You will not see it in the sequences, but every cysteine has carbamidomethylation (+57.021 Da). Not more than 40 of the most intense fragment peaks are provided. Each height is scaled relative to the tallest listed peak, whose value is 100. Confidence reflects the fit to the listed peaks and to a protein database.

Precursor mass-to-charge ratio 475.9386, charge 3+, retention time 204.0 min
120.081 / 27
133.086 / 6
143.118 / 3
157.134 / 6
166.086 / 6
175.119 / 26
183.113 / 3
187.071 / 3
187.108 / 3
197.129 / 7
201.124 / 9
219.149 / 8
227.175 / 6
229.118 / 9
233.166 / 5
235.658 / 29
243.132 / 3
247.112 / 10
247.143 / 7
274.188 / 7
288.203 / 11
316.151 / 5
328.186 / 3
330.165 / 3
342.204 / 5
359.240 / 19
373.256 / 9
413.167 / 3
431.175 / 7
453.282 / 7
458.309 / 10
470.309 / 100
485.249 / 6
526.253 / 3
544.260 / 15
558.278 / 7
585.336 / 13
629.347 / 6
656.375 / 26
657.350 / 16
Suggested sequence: LDVTDLLADPVVR (0.99)
Elemental formula: C63H108N16O21
Explained intensity: 69%
Organism: Homo sapiens
Peak identities:
m/z 175.119: y1
m/z 187.071: internal-AD
m/z 197.129: internal-PV
m/z 201.124: a2
m/z 227.175: internal-LL
m/z 229.118: b2
m/z 235.658: y4^2
m/z 274.188: y2
m/z 316.151: internal-DVT
m/z 328.186: b3
m/z 330.165: internal-TDL
m/z 342.204: internal-DLL
m/z 373.256: y3
m/z 431.175: internal-DVTD
m/z 453.282: y4-NH3
m/z 470.309: y4
m/z 526.253: b5-H2O
m/z 544.260: b5
m/z 585.336: y5
m/z 629.347: a6
m/z 656.375: y6
m/z 657.350: b6

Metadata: Sample origin: Homo sapiens. Sample details: material: colorectal tissue, microdissected cells (FFPE); clinical group: cancer. Proteins were cut into peptides with trypsin. Peptides were fragmented with HCD.